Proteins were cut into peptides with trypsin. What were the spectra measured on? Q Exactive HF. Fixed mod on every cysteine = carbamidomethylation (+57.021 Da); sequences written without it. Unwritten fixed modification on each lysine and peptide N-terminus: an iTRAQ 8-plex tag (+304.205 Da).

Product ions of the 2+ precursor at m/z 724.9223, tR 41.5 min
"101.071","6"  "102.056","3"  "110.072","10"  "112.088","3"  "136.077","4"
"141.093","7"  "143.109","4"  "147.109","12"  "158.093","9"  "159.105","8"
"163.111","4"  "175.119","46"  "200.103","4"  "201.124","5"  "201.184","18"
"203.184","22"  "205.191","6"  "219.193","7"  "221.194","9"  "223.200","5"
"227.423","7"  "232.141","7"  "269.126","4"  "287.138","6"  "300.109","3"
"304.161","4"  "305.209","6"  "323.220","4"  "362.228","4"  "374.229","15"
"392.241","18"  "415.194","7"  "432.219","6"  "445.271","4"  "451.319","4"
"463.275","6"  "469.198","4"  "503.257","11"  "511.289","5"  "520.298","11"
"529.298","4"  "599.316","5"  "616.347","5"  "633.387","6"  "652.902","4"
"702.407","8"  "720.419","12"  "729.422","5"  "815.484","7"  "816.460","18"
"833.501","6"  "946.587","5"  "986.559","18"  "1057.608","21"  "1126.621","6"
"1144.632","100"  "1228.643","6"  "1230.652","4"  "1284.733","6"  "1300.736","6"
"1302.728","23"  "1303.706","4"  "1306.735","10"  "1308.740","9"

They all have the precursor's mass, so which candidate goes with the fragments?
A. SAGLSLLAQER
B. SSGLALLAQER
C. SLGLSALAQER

Final answer: A, SAGLSLLAQER.

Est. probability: 99%
Ion assignments: y1 at 175.12 | y10 at 1057.61 | y7 at 816.46 | b1 at 392.24 | y9 at 986.56 | b5 at 720.42 | y4 at 503.26 | b3 at 520.30 | y1-17 at 158.09 | b5-18 at 702.41 | y3-17 at 415.19 | b6-18 at 815.48 | y3 at 432.22 | b6 at 833.50 | b2 at 463.28 | Imm-Q at 101.07 | y2-17 at 287.14 | b4 at 633.39 | b7 at 946.59 | y5 at 616.35 | y5-17 at 599.32 | y6 at 729.42 | y10(2+) at 529.30 | b2-18 at 445.27 | y2 at 304.16 | Imm-R-17 at 112.09 | Imm-E at 102.06